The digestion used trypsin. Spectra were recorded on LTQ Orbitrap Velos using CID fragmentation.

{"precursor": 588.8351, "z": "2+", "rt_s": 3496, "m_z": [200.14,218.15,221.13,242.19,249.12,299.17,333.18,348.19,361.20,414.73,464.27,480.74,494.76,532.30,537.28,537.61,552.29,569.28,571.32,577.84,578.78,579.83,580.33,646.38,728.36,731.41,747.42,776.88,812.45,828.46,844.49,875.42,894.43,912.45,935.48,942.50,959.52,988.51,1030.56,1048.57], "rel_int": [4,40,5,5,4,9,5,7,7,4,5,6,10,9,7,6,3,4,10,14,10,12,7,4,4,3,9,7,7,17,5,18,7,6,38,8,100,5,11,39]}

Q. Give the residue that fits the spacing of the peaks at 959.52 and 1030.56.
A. Gap 71.04: alanine (A), residue mass 71.04.

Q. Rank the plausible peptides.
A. KLGMTTVLDAK
Probability: 0.99
Also possible: n/a

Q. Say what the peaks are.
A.
b9 959.52
y2 218.15
y10 1048.57
y9 935.48
parent-H2O^2+ 579.83
b10 1030.56
y7 747.42
b9-NH3 942.50
parent-NH3^2+ 580.33
b2 242.19
b8 844.49
y3 333.18
y6 646.38
y2-H2O 200.14
b7 731.41

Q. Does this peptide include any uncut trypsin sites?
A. 1 skipped, after K1.

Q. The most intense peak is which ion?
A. The signal at m/z 959.52 is annotated b9: the first 9 residues (KLGMTTVLD), charge 1+.

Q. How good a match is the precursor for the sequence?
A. The calculated m/z comes out at 588.8365, for an error of -2.3 ppm.

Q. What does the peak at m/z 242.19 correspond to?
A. The ion at m/z 242.19 is b2, corresponding to the first 2 residues (KL), charge 1+.